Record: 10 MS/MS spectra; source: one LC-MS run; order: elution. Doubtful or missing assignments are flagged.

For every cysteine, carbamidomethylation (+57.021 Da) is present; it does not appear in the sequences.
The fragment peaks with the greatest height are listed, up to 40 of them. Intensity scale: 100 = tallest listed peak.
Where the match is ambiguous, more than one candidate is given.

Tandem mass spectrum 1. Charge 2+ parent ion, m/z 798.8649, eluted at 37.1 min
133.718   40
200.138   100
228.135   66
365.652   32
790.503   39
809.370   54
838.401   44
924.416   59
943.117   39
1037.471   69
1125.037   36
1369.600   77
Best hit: NLDSEIDDDEFRK selected as M+1, medium, 75%
Marked peaks:
133.718   40 <unassigned>
200.138   100 <a2>
228.135   66 <b2>
365.652   32 <unassigned>
790.503   39 <unassigned>
809.370   54 <y6>
838.401   44 <unassigned>
924.416   59 <y7>
943.117   39 <unassigned>
1037.471   69 <y8>
1125.037   36 <unassigned>
1369.600   77 <unassigned>

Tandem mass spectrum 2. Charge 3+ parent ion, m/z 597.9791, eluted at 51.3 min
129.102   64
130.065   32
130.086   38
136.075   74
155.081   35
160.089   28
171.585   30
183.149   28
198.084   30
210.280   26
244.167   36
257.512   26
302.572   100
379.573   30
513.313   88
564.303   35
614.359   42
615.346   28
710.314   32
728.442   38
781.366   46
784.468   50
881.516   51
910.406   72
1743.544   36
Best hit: DRFGAYAEPGLTPLQR selected as M+1, fairly high, 90%
Modifications: none | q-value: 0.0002 | Order not fixed by the main ion series: D1-Y6, G10-L11, P13-R16
Marked peaks:
129.102   64 <unassigned>
130.065   32 <unassigned>
130.086   38 <unassigned>
136.075   74 <imm Y>
155.081   35 <int PG>
160.089   28 <unassigned>
171.585   30 <unassigned>
183.149   28 <unassigned>
198.084   30 <unassigned>
210.280   26 <unassigned>
244.167   36 <unassigned>
257.512   26 <unassigned>
302.572   100 <unassigned>
379.573   30 <unassigned>
513.313   88 <y4>
564.303   35 <unassigned>
614.359   42 <y5>
615.346   28 <unassigned>
710.314   32 <b6>
728.442   38 <unassigned>
781.366   46 <b7>
784.468   50 <y7>
881.516   51 <y8>
910.406   72 <b8>
1743.544   36 <unassigned>

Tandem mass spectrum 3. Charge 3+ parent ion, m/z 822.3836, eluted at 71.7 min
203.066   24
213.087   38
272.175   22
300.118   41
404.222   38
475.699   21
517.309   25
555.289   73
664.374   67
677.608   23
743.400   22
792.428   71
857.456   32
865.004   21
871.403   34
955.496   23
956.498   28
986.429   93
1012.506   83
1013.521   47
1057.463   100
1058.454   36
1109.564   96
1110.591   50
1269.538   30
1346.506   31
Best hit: DPSGFH[+15.9949]TLDAPDSPGYQFLQTR, medium, 65%
Marked peaks:
203.066   24 <int DS>
213.087   38 <b2>
272.175   22 <unassigned>
300.118   41 <b3>
404.222   38 <y3>
475.699   21 <unassigned>
517.309   25 <y4>
555.289   73 <y9++>
664.374   67 <y5>
677.608   23 <unassigned>
743.400   22 <unassigned>
792.428   71 <y6>
857.456   32 <unassigned>
865.004   21 <unassigned>
871.403   34 <b8>
955.496   23 <y7>
956.498   28 <unassigned>
986.429   93 <b9>
1012.506   83 <y8>
1013.521   47 <unassigned>
1057.463   100 <b10>
1058.454   36 <unassigned>
1109.564   96 <y9>
1110.591   50 <unassigned>
1269.538   30 <b12>
1346.506   31 <unassigned>

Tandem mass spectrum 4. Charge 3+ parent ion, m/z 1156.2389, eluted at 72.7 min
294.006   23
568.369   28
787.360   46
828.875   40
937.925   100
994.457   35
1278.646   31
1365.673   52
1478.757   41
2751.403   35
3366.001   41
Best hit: LWTEFRQQYLISSGM[+15.9949]MIAEYSRVDIEQR selected as M+1, very low, 15% / LWTEFRQQYLISSGMM[+15.9949]IAEYSRVDIEQR selected as M+1, very low, 15%
The doubt is over which residue is modified.
Marked peaks, assuming the first:
294.006   23 <unassigned>
568.369   28 <unassigned>
787.360   46 <unassigned>
828.875   40 <unassigned>
937.925   100 <unassigned>
994.457   35 <b16++>
1278.646   31 <unassigned>
1365.673   52 <b10>
1478.757   41 <b11>
2751.403   35 <unassigned>
3366.001   41 <unassigned>

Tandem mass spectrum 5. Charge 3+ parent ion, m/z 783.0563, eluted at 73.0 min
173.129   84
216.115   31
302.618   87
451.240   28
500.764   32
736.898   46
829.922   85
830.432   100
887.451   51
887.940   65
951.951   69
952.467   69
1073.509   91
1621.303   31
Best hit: SIGWEDWSVANEGEAVLATRR selected as M+1, fairly high, 90%
Modifications: none | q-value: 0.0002 | Order not fixed by the main ion series: S1-I2, G3-W4, S8-R21
Marked peaks:
173.129   84 <a2>
216.115   31 <unassigned>
302.618   87 <unassigned>
451.240   28 <unassigned>
500.764   32 <unassigned>
736.898   46 <y14++>
829.922   85 <y15++>
830.432   100 <unassigned>
887.451   51 <y16++>
887.940   65 <unassigned>
951.951   69 <y17++>
952.467   69 <unassigned>
1073.509   91 <y19++>
1621.303   31 <unassigned>

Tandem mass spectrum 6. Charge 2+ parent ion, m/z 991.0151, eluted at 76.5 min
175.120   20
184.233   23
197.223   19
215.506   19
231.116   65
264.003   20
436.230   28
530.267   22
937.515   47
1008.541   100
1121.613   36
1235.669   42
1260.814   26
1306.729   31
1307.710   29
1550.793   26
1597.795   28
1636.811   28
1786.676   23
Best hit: MVLSGGEANLASTSILFNR selected as M+1, high, 99%
Modifications: none | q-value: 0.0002 | Order not fixed by the main ion series: M1-V2, S4-E7, S12-L16, F17-N18
Marked peaks:
175.120   20 <y1>
184.233   23 <unassigned>
197.223   19 <unassigned>
215.506   19 <unassigned>
231.116   65 <b2>
264.003   20 <unassigned>
436.230   28 <y3>
530.267   22 <unassigned>
937.515   47 <y8>
1008.541   100 <y9>
1121.613   36 <y10>
1235.669   42 <y11>
1260.814   26 <unassigned>
1306.729   31 <y12>
1307.710   29 <unassigned>
1550.793   26 <unassigned>
1597.795   28 <unassigned>
1636.811   28 <y16>
1786.676   23 <unassigned>

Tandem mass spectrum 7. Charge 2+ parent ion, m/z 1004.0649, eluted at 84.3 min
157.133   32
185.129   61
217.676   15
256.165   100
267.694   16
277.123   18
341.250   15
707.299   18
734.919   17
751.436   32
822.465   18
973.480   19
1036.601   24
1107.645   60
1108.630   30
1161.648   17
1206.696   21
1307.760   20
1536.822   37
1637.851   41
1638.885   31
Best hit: IAAITNDTVATLASLAYAVK selected as M+1, high, 99%
Modifications: none | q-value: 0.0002 | Order not fixed by the main ion series: I1-A2, N6-D7, T11-L12, S14-K20
Marked peaks:
157.133   32 <a2>
185.129   61 <b2>
217.676   15 <unassigned>
256.165   100 <b3>
267.694   16 <unassigned>
277.123   18 <unassigned>
341.250   15 <unassigned>
707.299   18 <unassigned>
734.919   17 <unassigned>
751.436   32 <y7>
822.465   18 <y8>
973.480   19 <unassigned>
1036.601   24 <y10>
1107.645   60 <y11>
1108.630   30 <unassigned>
1161.648   17 <unassigned>
1206.696   21 <y12>
1307.760   20 <y13>
1536.822   37 <y15>
1637.851   41 <y16>
1638.885   31 <unassigned>

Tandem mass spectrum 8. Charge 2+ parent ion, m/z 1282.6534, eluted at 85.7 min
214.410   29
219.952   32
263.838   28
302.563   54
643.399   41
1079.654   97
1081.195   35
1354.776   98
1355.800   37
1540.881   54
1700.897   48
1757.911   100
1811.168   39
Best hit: TGPNCYLGCSVAGFPNLLTVLGPR selected as M+1, low, 55%
Marked peaks:
214.410   29 <unassigned>
219.952   32 <unassigned>
263.838   28 <unassigned>
302.563   54 <unassigned>
643.399   41 <unassigned>
1079.654   97 <y10>
1081.195   35 <unassigned>
1354.776   98 <y13>
1355.800   37 <unassigned>
1540.881   54 <y15>
1700.897   48 <y16>
1757.911   100 <y17>
1811.168   39 <unassigned>

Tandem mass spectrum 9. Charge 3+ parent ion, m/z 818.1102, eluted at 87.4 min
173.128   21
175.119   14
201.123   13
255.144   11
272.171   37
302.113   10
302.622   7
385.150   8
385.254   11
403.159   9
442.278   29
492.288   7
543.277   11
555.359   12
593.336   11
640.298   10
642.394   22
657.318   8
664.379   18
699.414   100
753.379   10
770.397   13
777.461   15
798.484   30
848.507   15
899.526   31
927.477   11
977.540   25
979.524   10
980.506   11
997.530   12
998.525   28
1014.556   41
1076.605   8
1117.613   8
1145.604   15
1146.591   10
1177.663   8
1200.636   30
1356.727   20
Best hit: AVAERVEATAFQTVEALATFVAR selected as M+2, high, 99%
Modifications: none | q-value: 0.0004 | Order not fixed by the main ion series: A1-T9, F20-A22
Marked peaks:
173.128   21 <unassigned>
175.119   14 <y1>
201.123   13 <unassigned>
255.144   11 <b5-H2O++>
272.171   37 <unassigned>
302.113   10 <unassigned>
302.622   7 <unassigned>
385.150   8 <unassigned>
385.254   11 <unassigned>
403.159   9 <unassigned>
442.278   29 <unassigned>
492.288   7 <y4>
543.277   11 <unassigned>
555.359   12 <unassigned>
593.336   11 <y5>
640.298   10 <unassigned>
642.394   22 <unassigned>
657.318   8 <unassigned>
664.379   18 <y6>
699.414   100 <unassigned>
753.379   10 <unassigned>
770.397   13 <unassigned>
777.461   15 <y7>
798.484   30 <unassigned>
848.507   15 <y8>
899.526   31 <unassigned>
927.477   11 <b9>
977.540   25 <y9>
979.524   10 <unassigned>
980.506   11 <b10-H2O>
997.530   12 <unassigned>
998.525   28 <b10>
1014.556   41 <unassigned>
1076.605   8 <y10>
1117.613   8 <unassigned>
1145.604   15 <b11>
1146.591   10 <unassigned>
1177.663   8 <y11>
1200.636   30 <unassigned>
1356.727   20 <unassigned>

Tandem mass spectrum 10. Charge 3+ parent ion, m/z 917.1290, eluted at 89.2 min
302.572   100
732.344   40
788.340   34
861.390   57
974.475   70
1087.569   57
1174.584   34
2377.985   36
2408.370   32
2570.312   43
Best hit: ITGMLLEMDNTELLSLLEDEEALR selected as M+1, low, 60%
Marked peaks:
302.572   100 <unassigned>
732.344   40 <y6>
788.340   34 <unassigned>
861.390   57 <y7>
974.475   70 <y8>
1087.569   57 <y9>
1174.584   34 <y10>
2377.985   36 <unassigned>
2408.370   32 <unassigned>
2570.312   43 <unassigned>

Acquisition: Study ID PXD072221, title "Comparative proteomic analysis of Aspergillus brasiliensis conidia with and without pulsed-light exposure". Sample: Aspergillus brasiliensis CBS 101740. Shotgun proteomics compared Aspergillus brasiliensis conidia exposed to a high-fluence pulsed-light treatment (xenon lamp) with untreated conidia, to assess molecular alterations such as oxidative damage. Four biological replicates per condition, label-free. Conditions of this sample: strain: CBS 101740; material: conidia; treatment: untreated control; dose: 0 J/cm2. Proteins were proteolysed with trypsin. Acquisition instrument: Q Exactive HF.